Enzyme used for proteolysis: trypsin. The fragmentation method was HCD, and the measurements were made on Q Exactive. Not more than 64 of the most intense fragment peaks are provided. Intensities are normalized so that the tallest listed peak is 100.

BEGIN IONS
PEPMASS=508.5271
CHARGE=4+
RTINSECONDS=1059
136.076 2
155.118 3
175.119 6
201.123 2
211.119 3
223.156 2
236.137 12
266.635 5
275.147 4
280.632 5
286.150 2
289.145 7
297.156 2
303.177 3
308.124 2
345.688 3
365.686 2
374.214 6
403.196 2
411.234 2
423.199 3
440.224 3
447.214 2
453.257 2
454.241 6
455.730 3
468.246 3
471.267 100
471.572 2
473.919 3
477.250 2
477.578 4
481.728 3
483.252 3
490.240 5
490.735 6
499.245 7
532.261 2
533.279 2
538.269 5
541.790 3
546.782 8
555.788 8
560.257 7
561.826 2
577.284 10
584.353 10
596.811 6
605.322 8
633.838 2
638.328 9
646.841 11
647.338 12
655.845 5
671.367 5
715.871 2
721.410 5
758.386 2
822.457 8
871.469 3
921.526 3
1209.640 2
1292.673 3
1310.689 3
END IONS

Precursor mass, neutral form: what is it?
Take the m/z, subtract 1.00728, multiply what remains by 4, and you get 2030.079 Da.

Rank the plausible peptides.
[+26.0157]-KGNNHLGYSLVTHIPAGAR - probable, 90%

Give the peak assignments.
136.076 [immonium Y], 155.118 [b1], 175.119 [y1], 201.123 [int(SL)], 236.137 [y5++], 280.632 [b5-NH3++], 286.150 [y3-NH3], 289.145 [b5++], 297.156 [int(PAGA)], 303.177 [y3], 308.124 [int(GYS)], 345.688 [b6++], 365.686 [b7-NH3++], 374.214 [y4], 423.199 [b4-NH3], 440.224 [b4], 447.214 [b8-NH3++], 454.241 [y5-NH3], 455.730 [b8++], 471.267 [y5], 483.252 [b13+++], 490.240 [b9-H2O++], 490.735 [b9-NH3++], 499.245 [b9++], 546.782 [b10-H2O++], 555.788 [b10++], 560.257 [b5-NH3], 577.284 [b5], 584.353 [y6], 596.811 [b11-NH3++], 605.322 [b11++], 646.841 [b12-H2O++], 647.338 [b12-NH3++], 655.845 [b12++], 671.367 [y13++], 721.410 [y7], 822.457 [y8], 921.526 [y9], 1209.640 [b11], 1292.673 [b12-H2O], 1310.689 [b12]

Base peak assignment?
The peak at m/z 471.267 is y5: the last 5 residues (PAGAR), charge 1+.

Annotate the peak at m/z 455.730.
For m/z 455.730, the assignment is b8++: the first 8 residues (KGNNHLGY), charge 2+.

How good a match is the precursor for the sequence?
-0.8 ppm, based on a calculated m/z of 508.5275.

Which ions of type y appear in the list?
y1, y3, y4, y5, y6, y7, y8, y9 and y13.